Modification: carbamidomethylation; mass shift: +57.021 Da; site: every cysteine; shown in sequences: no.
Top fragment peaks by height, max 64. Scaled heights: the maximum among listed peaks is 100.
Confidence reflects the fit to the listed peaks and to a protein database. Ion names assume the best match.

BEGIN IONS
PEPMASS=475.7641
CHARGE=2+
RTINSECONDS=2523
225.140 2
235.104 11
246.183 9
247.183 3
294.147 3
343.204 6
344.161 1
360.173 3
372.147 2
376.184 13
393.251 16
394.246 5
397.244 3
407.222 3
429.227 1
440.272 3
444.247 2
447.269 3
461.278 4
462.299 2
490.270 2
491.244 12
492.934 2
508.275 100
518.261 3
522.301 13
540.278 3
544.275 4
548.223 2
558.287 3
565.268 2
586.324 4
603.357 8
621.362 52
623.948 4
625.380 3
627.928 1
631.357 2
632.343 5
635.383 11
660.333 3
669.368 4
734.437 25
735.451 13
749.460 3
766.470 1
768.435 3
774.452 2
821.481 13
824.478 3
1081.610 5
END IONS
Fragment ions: 246.183 [y2] | 393.251 [y3] | 490.270 [y4-18] | 491.244 [y4-17] | 508.275 [y4] | 558.287 [b5] | 603.357 [y5-18] | 621.362 [y5] | 734.437 [y6] | 821.481 [y7]
Proposed peptide: ESLIDFVK
Probability: 0.99
Competing matches: none
PTMs: none | Molecular formula: C44H71N9O14 | Error: +1.7 ppm | Measured neutral mass: 949.514 Da | Residues the ladder does not order: V7-K8

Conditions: Taxon: Flavobacterium johnsoniae. The peptides come from proteins digested with trypsin. Data acquired on timsTOF Pro.